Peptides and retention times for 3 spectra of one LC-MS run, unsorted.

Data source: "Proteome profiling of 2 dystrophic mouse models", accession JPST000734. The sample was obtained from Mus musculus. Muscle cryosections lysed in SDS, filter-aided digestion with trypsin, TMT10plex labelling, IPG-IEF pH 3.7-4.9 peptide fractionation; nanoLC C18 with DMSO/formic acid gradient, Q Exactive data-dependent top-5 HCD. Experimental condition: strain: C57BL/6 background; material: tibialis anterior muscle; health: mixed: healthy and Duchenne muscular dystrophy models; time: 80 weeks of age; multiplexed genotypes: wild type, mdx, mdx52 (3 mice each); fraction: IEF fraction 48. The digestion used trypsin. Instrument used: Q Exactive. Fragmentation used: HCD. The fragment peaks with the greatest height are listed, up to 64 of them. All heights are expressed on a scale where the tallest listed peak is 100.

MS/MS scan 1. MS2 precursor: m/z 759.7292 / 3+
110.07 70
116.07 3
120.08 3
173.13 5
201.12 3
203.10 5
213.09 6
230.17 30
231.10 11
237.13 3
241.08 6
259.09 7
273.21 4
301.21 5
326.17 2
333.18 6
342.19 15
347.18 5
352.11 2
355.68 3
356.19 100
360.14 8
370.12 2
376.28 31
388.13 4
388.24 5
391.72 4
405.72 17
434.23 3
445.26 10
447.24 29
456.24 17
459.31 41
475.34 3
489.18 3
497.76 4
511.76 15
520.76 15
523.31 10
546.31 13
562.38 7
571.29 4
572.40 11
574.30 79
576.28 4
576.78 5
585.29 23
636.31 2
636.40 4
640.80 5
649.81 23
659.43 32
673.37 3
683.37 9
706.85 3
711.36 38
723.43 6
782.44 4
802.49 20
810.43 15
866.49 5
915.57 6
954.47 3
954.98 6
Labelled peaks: 376.28 y1 +K(tmt), 523.31 y2 +M(ox), 636.40 y3 +L, 723.43 y4 +S, 866.49 y5 +E(me), 301.21 b1 +(tmt)-A, 388.24 b2 +S, 445.26 b3 +G, 574.30 b4 +E, 711.36 b5 +H, 356.19 b5(2+), 810.43 b6 +V, 405.72 b6(2+), 456.24 b7(2+) +T, 520.76 b8(2+) +E, 585.29 b9(2+) +E, 649.81 b10(2+) +E, 459.31 y2-64, 572.40 y3-64, 659.43 y4-64, 802.49 y5-64, 915.57 y6-64, 347.18 b5-18(2+), 447.24 b7-18(2+), 511.76 b8-18(2+), 576.28 b9-18(2+), 640.80 b10-18(2+), 273.21 a1, 546.31 a4, 683.37 a5, 782.44 a6, 173.13 internal-VT-28, 201.12 internal-VT, 203.10 internal-TE-28, 213.09 internal-TE-18, 231.10 internal-TE, 237.13 internal-HV, 241.08 internal-EE-18, 259.09 internal-EE, 360.14 internal-TEE, 370.12 internal-EEE-18, 388.13 internal-EEE, 489.18 internal-TEEE, 110.07 imm H, 230.17 intact tag, 576.78 b9-18(2+) M+1
Peptide call: (tmt)-ASGEHVTEEEIE(me)SLM(ox)K(tmt)
Estimated confidence: fairly confident, 90%
Eluted at 40.4 min

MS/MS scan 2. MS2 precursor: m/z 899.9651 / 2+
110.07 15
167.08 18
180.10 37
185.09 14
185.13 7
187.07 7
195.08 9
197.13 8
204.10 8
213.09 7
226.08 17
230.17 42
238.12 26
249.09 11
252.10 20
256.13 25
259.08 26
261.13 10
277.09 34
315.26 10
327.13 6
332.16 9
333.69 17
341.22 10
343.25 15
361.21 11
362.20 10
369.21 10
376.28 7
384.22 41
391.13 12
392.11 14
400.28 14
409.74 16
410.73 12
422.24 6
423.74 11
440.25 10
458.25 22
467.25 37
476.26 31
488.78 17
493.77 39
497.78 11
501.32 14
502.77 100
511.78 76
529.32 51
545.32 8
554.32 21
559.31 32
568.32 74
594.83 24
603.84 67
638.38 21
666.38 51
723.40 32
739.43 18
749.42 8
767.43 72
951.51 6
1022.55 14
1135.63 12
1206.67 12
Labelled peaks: 204.10 y2 +NA, 343.25 b1 +(tmt)-I, 400.28 b2 +G, 529.32 b3 +E, 666.38 b4 +H, 767.43 b5 +T, 951.51 b7 +PS, 476.26 b7(2+), 1022.55 b8 +A, 511.78 b8(2+), 1135.63 b9 +L, 568.32 b9(2+), 1206.67 b10 +A, 603.84 b10(2+), 187.07 y2-17, 749.42 b5-18, 467.25 b7-18(2+), 502.77 b8-18(2+), 559.31 b9-18(2+), 594.83 b10-18(2+), 315.26 a1, 501.32 a3, 638.38 a4, 739.43 a5, 167.08 internal-PS-18, 185.09 internal-PS, 185.13 internal-AL, 238.12 internal-PSA-18, 249.09 internal-M(ox)E-28, 256.13 internal-PSA, 259.08 internal-M(ox)E-18, 261.13 internal-IM(ox), 277.09 internal-M(ox)E, 332.16 internal-AIM(ox), 369.21 internal-PSAL, 391.13 internal-M(ox)EN, 440.25 internal-PSALA, 110.07 imm H, 230.17 intact tag
Peptide call: (tmt)-IGEHTPSALAIM(ox)ENA
Estimated confidence: confident, 99%
Eluted at 40.9 min

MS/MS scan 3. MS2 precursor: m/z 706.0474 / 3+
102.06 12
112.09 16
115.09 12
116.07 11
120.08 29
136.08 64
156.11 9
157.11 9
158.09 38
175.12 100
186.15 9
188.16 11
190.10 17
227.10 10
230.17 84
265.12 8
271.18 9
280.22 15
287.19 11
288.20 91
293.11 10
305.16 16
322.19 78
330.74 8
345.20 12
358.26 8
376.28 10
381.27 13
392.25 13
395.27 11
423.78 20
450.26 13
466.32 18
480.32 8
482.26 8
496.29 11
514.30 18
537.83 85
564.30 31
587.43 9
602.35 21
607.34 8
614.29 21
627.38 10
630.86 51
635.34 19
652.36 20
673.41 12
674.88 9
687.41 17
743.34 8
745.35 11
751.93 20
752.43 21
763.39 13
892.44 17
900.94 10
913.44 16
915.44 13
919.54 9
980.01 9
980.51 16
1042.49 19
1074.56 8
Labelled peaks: 175.12 y1 +R, 322.19 y2 +F, 614.29 y4 +YE, 743.34 y5 +E, 913.44 y7 +GL, 1042.49 y8 +E, 587.43 b1 +(tmt)-K(tmt), 395.27 b3(2+) +TT, 423.78 b4(2+) +G, 480.32 b5(2+) +L, 537.83 b6(2+) +D, 602.35 b7(2+) +E, 630.86 b8(2+) +G, 687.41 b9(2+) +L, 751.93 b10(2+) +E, 157.11 y1-18, 158.09 y1-17, 305.16 y2-17, 265.12 internal-EY-28, 293.11 internal-EY, 102.06 imm E, 112.09 imm R-17, 120.08 imm F, 136.08 imm Y, 230.17 intact tag, 752.43 b10(2+) M+1
Peptide call: (tmt)-K(tmt)TTGLDEGLEYEFR
Estimated confidence: confident, 99%
Eluted at 42.8 min